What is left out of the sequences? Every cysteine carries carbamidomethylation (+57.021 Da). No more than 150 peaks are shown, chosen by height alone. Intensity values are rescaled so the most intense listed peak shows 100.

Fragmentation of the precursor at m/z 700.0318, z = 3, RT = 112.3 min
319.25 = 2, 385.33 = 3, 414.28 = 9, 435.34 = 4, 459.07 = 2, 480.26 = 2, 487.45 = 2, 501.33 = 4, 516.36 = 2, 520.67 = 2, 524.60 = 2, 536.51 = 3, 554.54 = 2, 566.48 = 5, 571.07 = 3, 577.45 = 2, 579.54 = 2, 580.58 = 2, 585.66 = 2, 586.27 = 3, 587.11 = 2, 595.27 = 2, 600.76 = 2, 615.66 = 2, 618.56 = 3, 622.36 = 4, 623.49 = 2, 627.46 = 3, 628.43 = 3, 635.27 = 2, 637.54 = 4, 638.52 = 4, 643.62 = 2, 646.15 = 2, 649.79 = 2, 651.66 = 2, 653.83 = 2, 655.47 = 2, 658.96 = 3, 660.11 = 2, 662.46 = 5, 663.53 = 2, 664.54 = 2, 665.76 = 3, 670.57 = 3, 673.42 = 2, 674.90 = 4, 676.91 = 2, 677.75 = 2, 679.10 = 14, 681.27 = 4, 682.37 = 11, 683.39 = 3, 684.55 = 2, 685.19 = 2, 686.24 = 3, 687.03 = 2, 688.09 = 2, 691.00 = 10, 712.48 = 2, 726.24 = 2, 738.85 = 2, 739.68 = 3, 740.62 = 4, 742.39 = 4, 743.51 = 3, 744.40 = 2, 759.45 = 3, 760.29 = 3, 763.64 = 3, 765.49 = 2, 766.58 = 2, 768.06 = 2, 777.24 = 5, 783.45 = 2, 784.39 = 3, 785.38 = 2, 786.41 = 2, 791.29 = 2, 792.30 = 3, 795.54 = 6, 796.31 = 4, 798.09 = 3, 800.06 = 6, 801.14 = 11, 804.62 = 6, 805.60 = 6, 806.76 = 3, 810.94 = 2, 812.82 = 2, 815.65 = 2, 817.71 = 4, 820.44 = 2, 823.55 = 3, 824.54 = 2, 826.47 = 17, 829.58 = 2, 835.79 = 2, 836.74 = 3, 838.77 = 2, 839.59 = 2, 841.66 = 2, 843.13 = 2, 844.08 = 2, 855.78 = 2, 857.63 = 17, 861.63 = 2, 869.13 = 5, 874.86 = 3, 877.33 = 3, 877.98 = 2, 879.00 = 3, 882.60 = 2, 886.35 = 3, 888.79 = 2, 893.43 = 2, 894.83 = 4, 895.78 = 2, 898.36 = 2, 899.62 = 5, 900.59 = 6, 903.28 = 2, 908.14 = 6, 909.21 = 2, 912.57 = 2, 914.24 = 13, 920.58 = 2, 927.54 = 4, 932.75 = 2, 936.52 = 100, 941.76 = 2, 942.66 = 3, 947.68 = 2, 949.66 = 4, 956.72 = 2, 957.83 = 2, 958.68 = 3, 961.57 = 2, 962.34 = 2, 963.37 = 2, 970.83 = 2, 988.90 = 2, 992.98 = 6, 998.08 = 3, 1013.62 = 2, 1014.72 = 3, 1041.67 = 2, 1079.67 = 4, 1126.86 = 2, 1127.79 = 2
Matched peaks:
y3 385.33
y5 627.46
y15++ 826.47
b16++ 857.63
y17++ 936.52
Proposed sequence: LLGYGDMLYLGSGMNKPIR
Certainty: confident, 99%
Modifications: none | Elemental formula: C94H152N24O26S2 | Precursor mass error: -0.7 ppm | Matched intensity: 24% | Cleavages seen: 4 of 18 | Source protein: FtsK/SpoIIIE (DNA translocase stage III) family protein (NWMN_1634, A0A0H3K908) | Protein positions: 1147-1165 | Observed mass: 2097.074 Da | Residues whose order the peaks leave open: G3-Y4, G5-M14, N15-K16, P17-R19

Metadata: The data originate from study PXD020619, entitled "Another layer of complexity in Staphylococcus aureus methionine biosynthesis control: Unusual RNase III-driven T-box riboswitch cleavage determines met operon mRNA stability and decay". The biological material was derived from Staphylococcus aureus subsp. aureus str. Newman. Peptides were produced with trypsin as the protease. How were the ions fragmented? By CID. MS2 resolution: low (0.5 m/z tolerance).